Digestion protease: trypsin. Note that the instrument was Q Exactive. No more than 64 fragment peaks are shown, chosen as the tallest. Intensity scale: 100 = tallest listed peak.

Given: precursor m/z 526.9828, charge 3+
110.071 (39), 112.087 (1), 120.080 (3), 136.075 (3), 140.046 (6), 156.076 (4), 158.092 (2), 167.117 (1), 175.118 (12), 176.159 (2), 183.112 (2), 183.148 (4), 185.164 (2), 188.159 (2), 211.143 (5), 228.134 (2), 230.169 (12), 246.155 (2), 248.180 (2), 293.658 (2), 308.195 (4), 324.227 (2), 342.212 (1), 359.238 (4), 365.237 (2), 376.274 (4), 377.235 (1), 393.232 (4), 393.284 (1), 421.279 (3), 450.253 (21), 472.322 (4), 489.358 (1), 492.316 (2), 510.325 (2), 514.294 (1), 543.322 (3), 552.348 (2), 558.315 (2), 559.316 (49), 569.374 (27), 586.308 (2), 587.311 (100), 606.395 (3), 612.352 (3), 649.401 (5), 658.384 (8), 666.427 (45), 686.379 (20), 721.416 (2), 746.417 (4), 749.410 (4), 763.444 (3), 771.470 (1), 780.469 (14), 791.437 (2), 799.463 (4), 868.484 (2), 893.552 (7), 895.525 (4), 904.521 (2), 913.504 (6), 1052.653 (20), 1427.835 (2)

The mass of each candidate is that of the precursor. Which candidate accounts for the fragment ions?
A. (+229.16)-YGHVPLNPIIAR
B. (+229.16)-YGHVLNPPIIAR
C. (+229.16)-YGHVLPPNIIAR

B

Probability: 99%
Annotated peaks: b3 = 587.31 | a3 = 559.32 | y6 = 666.43 | H immonium = 110.07 | y5 = 569.37 | b2 = 450.25 | b4 = 686.38 | y7 = 780.47 | tag ion = 230.17 | y1 = 175.12 | b10-18^2+ = 658.38 | y8 = 893.55 | b6 = 913.50 | y6-17 = 649.40 | internal-PI = 211.14 | b5 = 799.46 | y4 = 472.32 | internal-PI-28 = 183.15 | b1 = 393.23 | y3 = 359.24 | internal-PPI = 308.20 | internal-PPII = 421.28 | y7-17 = 763.44 | Y immonium = 136.08 | y2 = 246.16 | y1-17 = 158.09 | internal-PII = 324.23 | y5-17 = 552.35 | internal-LN = 228.13 | a1 = 365.24 | internal-PPIIA = 492.32 | a5 = 771.47 | y3-17 = 342.21 | R-17 immonium = 112.09